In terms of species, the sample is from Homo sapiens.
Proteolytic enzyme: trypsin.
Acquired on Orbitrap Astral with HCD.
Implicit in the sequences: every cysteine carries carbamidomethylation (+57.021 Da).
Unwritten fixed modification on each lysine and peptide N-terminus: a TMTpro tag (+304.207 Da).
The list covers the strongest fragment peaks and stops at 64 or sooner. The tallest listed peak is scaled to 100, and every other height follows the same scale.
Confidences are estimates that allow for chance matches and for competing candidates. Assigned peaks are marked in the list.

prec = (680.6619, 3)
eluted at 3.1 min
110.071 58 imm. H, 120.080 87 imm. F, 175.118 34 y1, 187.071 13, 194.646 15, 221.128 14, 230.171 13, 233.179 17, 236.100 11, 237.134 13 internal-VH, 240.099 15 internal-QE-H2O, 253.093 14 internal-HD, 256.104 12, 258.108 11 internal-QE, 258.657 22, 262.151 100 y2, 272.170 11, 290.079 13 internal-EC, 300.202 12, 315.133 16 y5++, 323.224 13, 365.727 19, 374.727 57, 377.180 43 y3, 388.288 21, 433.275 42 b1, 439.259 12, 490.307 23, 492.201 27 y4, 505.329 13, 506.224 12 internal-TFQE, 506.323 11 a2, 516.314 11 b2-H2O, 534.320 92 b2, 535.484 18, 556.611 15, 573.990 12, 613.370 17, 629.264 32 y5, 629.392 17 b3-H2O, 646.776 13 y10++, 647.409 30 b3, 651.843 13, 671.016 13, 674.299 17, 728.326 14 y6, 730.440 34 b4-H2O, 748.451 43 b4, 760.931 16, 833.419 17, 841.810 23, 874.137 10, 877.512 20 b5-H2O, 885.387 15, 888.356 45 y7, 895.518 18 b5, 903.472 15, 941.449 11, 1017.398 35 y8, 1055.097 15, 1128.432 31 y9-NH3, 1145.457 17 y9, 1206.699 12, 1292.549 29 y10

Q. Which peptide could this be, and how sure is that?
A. QTITFQECVHDDSR
Confidence: 0.99

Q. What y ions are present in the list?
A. y1, y2, y3, y4, y5, y6, y7, y8, y9 and y10.

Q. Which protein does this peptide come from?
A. Nidogen-1 (NID1, P14543), residues 611 to 624.

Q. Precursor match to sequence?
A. m/z calculated: 680.6640. Resulting error: -3.1 ppm.

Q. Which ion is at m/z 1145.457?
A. mz=1145.457; ion=y9; description=the last 9 residues (QECVHDDSR), charge 1+